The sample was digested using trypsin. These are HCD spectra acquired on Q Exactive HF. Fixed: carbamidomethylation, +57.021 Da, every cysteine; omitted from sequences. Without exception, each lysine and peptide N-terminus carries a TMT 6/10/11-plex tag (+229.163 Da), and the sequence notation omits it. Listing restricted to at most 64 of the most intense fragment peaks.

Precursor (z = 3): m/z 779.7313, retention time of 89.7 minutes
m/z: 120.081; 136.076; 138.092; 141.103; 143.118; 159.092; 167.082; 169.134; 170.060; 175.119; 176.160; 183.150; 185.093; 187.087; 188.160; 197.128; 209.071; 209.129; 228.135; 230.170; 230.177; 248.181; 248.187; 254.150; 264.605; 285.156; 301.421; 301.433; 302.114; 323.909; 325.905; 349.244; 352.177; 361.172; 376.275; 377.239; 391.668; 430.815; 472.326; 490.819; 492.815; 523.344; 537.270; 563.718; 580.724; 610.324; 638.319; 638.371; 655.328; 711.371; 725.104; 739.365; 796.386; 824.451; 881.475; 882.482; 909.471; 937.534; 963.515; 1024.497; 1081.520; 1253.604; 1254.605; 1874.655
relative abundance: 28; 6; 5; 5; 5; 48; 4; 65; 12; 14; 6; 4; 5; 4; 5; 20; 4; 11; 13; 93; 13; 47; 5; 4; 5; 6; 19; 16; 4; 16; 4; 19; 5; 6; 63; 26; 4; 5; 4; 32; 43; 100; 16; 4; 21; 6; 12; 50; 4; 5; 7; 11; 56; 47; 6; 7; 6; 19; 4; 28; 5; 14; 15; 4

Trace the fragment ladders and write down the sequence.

The neutral mass of the precursor (m/z 779.7313, 3+) is 2336.172 Da.

y ladder (C-terminus first), start = water + proton (19.018):
y1 376.275: +357.257 = K(+229.16)
y2 523.344: +147.069 = F
y3 638.371: +115.027 = D
y4 824.451: +186.080 = W
y5 937.534: +113.083 = L/I
Interval from the last y ion to the full peptide (MH+): 1399.65 = an unread stretch

b ladder, read from the N-terminal end, beginning with a proton (1.007):
b1 377.239: +376.232 = F with the terminal +229.16
b2 537.270: +160.031 = C(+57.02)
b3 638.319: +101.049 = T
b4 739.365: +101.046 = T
b5 796.386: +57.021 = G
b6 909.471: +113.085 = L/I
b7 1024.497: +115.026 = D
b8 1081.520: +57.023 = G

Given the precursor mass, the b ion at 1081.520 and the y ion at 937.534 break bonds that are 319.13 apart: an unread stretch

The steps fix FCTTGLDG[gap 319.13]LWDFK, where a mass stands for residues that they leave open. Each L may be isoleucine.

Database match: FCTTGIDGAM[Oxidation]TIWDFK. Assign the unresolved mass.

319.13 Da is AM[Oxidation]T, whose residues add up to 319.120.
Calculated mass 2336.159 Da; observed 2336.172 Da.

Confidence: high, 98%
Labelled peaks: 120.08 (F immonium), 159.09 (W immonium), 230.17 (whole tag), 302.11 (WD internal), 349.24 (a1), 376.28 (y1), 377.24 (b1), 523.34 (y2), 537.27 (b2), 610.32 (a3), 638.32 (b3), 638.37 (y3), 711.37 (a4), 739.37 (b4), 796.39 (b5), 824.45 (y4), 881.48 (a6), 882.48 (a6+i), 909.47 (b6), 937.53 (y5), 1024.50 (b7), 1081.52 (b8)